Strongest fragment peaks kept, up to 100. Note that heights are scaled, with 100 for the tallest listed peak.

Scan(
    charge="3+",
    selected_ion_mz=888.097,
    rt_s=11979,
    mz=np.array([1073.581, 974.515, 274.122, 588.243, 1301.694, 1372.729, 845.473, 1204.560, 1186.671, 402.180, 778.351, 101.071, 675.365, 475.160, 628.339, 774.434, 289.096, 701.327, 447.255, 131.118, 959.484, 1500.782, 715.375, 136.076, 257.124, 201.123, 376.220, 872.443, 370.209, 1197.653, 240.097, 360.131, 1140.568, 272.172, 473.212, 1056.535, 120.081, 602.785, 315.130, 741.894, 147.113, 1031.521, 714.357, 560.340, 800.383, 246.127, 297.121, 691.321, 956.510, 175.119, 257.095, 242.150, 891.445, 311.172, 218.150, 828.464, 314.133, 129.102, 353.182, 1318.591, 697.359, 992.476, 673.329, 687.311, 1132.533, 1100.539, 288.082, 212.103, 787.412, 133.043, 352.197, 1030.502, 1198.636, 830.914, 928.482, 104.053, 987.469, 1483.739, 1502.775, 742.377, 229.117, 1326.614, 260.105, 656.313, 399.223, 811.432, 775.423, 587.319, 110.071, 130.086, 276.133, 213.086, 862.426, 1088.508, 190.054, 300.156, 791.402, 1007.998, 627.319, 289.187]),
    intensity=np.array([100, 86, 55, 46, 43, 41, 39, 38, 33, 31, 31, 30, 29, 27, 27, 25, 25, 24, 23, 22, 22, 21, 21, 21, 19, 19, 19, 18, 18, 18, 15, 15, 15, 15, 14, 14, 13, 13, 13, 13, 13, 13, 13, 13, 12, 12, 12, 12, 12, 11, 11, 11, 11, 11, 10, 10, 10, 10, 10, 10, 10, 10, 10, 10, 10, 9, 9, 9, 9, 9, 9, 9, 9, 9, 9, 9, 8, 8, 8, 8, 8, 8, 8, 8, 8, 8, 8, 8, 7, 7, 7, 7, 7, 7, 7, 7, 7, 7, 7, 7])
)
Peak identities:
147.113: y1 +K
218.150: y2 +A
289.187: y3 +A
376.220: y4 +S
447.255: y5 +A
560.340: y6 +I
675.365: y7 +D
774.434: y8 +V
845.473: y9 +A
974.515: y10 +E
1073.581: y11 +V
1186.671: y12 +I
1301.694: y13 +D
1372.729: y14 +A
1500.782: y15 +Q
830.914: y16^2 +C[Carbamidomethyl]
288.082: b2 +[Carbamyl]-ED
129.102: y1-18
130.086: y1-17
201.123: y2-17
956.510: y10-18
741.894: y15-18^2
742.377: y15-17^2
300.156: internal ADI
315.130: internal QAD
360.131: internal C[Carbamidomethyl]QA
399.223: internal ADIV
402.180: internal IC[Carbamidomethyl]Q
475.160: internal C[Carbamidomethyl]QAD
101.071: immonium Q
133.043: immonium C(cam)
Hits: {"[Carbamyl]-EDGEDTAKIC[Carbamidomethyl]QADIVEAVDIASAAK": "90%"}
Chemical formula: C109H180N30O45S
Theoretical neutral mass: 2661.2440 Da
Matched intensity: 44%
Bonds covered: 17 of 24
Organism: Homo sapiens
Observed mass: 2661.269 Da
Residues whose order the peaks leave open: E1-D2, G3-I9

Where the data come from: Species: Homo sapiens. Sample conditions: material: cell line; strain: DOV13. Fragmentation mode: HCD.